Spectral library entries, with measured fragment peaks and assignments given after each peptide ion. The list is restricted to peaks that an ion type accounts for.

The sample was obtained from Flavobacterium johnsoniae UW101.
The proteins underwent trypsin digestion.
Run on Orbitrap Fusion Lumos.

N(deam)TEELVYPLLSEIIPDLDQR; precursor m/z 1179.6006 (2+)
199.071 (104) <b2-H2O>
217.081 (183) <b2>
259.092 (130) <internal-EE>
303.176 (1000) <y2>
328.111 (158) <b3-H2O>
372.175 (170) <internal-EEL>
475.165 (381) <b4>
531.286 (442) <y4>
540.302 (225) <internal-PLLSE>
570.237 (213) <b5-H2O>
588.249 (333) <b5>
687.317 (213) <b6>
743.364 (818) <y6>
1098.568 (208) <y9>
1185.600 (250) <y10>
1298.687 (220) <y11>
1508.819 (809) <y13>
1671.879 (265) <y14>
1672.879 (323) <y14 M+1>
Confidence in the match: very high

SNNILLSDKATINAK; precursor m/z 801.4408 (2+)
147.112 (120) <y1>
185.055 (64) <b2-NH3>
199.179 (58) <internal-IL-CO>
200.138 (190) <y2-H2O>
202.081 (1000) <b2>
218.149 (131) <y2>
227.174 (68) <internal-IL>
228.133 (135) <internal-NI>
229.092 (66) <internal-NN>
288.129 (97) <a3>
298.113 (51) <b3-H2O>
299.097 (166) <b3-NH3>
315.165 (84) <y3-NH3>
316.124 (687) <b3>
329.181 (39) <internal-TIN>
331.159 (41) <internal-SDK>
332.192 (273) <y3>
341.217 (76) <internal-NIL>
342.175 (60) <internal-NNI>
401.212 (258) <a4>
411.197 (43) <b4-H2O>
412.181 (79) <b4-NH3>
429.207 (406) <b4>
444.244 (40) <internal-LSDK>
445.275 (144) <y4>
514.297 (49) <a5>
525.265 (124) <b5-NH3>
542.291 (118) <b5>
546.322 (164) <y5>
617.358 (203) <y6>
745.452 (161) <y7>
860.477 (126) <y8>
929.499 (62) <y9-H2O>
930.489 (51) <y9-NH3>
947.510 (406) <y9>
1042.583 (78) <y10-H2O>
1043.567 (51) <y10-NH3>
1060.593 (405) <y10>
1155.665 (49) <y11-H2O>
1173.676 (449) <y11>
1286.759 (64) <y12>
Confidence in the match: very high

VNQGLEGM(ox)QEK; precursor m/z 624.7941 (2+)
129.101 (306) <y1-H2O>
130.085 (68) <y1-NH3>
147.112 (180) <y1>
186.123 (149) <a2>
197.091 (211) <b2-NH3>
214.117 (394) <b2>
243.108 (284) <internal-NQ>
276.153 (86) <y2>
300.127 (64) <internal-NQG>
325.149 (118) <b3-NH3>
342.175 (105) <b3>
382.171 (197) <b4-NH3>
386.201 (102) <y3-H2O>
387.185 (135) <y3-NH3>
399.198 (84) <b4>
404.211 (99) <y3>
509.235 (356) <y9-H2O²⁺>
544.270 (319) <y5-CH4SO>
551.245 (86) <y4>
608.267 (652) <y5>
673.312 (263) <y6-CH4SO>
719.300 (151) <y6-H2O>
737.309 (692) <y6>
786.392 (120) <y7-CH4SO>
843.416 (608) <y8-CH4SO>
850.393 (320) <y7>
907.412 (1000) <y8>
971.477 (103) <y9-CH4SO>
1018.448 (207) <y9-NH3>
1035.473 (167) <y9>
Confidence in the match: very high